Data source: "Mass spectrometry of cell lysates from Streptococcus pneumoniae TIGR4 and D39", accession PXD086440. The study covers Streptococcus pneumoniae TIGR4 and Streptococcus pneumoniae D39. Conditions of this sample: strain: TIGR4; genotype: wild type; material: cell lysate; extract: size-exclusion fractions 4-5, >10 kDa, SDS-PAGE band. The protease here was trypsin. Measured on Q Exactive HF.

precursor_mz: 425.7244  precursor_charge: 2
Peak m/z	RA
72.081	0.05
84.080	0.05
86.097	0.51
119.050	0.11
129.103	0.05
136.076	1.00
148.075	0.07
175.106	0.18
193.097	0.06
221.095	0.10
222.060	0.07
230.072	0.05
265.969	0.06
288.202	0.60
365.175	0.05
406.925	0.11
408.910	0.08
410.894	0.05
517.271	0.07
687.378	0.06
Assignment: YGINDIR, probability 0.95
Modifications: none
Theoretical neutral mass: 849.4345 Da
Error: -0.3 ppm
Bond coverage: 4 of 6
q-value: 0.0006
Observed mass: 849.434 Da
Order not shown by the fragments: N4-D5, I6-R7
Assignments: imm(L/I) (86.097) | imm(Y) (136.076) | a2 (193.097) | b2 (221.095) | y2 (288.202) | y4 (517.271) | y6 (687.378)